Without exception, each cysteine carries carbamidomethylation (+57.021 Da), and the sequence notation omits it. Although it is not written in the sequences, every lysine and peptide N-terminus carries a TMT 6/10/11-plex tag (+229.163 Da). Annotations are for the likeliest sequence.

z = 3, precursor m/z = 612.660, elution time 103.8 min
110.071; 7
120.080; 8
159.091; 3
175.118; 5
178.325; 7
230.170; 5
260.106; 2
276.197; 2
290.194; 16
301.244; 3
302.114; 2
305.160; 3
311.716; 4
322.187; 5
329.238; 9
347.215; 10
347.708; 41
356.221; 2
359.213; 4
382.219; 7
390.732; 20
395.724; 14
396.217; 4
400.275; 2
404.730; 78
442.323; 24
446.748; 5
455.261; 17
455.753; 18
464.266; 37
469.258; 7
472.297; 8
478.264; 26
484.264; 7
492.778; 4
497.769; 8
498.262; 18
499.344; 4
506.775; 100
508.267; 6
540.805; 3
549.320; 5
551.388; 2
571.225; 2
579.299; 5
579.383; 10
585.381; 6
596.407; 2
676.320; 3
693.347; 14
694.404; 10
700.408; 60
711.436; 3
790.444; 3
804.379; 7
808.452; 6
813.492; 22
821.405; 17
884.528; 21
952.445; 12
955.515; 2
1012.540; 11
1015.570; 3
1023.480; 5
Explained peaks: 120.080: imm F, 159.091: imm W, 175.118: y1, 230.170: tag ion, 305.160: y2-NH3, 322.187: y2, 359.213: b1, 472.297: b2, 508.267: y3, 579.299: y4, 585.381: b3, 676.320: y5-NH3, 693.347: y5, 700.408: b4, 804.379: y6-NH3, 813.492: b5, 821.405: y6, 884.528: b6, 952.445: y7, 1015.570: b7, 1023.480: y8
Putative peptide: ELLDLAMQNAWFR
Posterior probability: 99%
Molecular formula: C81[13C]4H131N20[15N]O22S; Bonds covered: 12 of 12; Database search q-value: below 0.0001; Protein's organism: Homo sapiens; Residues the ladder does not order: none

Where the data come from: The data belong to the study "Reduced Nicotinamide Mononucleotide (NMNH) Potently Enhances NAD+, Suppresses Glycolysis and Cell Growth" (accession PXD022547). Source species: Homo sapiens. Experimental condition: material: cultured cells. The protease used was trypsin. Acquired on Orbitrap Fusion Lumos with HCD.